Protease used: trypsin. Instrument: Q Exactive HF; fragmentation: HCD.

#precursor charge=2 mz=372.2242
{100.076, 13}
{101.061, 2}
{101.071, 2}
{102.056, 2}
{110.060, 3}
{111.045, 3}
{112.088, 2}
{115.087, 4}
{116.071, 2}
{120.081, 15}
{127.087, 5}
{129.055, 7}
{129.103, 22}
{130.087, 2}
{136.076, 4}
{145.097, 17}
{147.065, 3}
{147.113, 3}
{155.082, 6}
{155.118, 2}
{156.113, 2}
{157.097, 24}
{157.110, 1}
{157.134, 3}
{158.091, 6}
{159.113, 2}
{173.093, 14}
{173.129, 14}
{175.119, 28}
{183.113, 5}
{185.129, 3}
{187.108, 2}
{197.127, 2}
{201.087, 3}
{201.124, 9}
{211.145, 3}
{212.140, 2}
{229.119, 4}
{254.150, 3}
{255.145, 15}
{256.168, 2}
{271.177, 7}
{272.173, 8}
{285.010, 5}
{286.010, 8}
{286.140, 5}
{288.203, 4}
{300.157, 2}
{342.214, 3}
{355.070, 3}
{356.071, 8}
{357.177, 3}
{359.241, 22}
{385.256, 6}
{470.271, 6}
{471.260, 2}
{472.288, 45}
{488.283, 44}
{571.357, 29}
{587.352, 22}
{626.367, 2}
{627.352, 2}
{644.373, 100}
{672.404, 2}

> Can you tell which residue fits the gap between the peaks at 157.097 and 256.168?
Here the gap is 99.071, a match for valine (V) with its residue mass of 99.068.

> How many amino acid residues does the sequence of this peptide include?
Residues: 7.

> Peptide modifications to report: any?
No reportable modification.

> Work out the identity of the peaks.
m/z 644.373: y6
m/z 488.283: y4
m/z 175.119: y1
m/z 157.097: b2
m/z 359.241: y3
m/z 587.352: y5
m/z 129.103: a2
m/z 173.093: EA-28 internal
m/z 201.124: VE-28 internal
m/z 271.177: y2-17
m/z 158.091: y1-17
m/z 470.271: y4-18
m/z 286.140: GVE internal
m/z 288.203: y2
m/z 229.119: VE internal
m/z 157.134: AL-28 internal
m/z 342.214: y3-17
m/z 357.177: GVEA internal
m/z 201.087: EA internal
m/z 185.129: AL internal
m/z 112.088: R-17 immonium
m/z 471.260: y4-17
m/z 627.352: y6-17
m/z 102.056: E immonium
m/z 256.168: b3
m/z 300.157: VEA internal
m/z 626.367: y6-18
m/z 157.110: y1-18

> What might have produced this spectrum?
VGVEALR (0.99)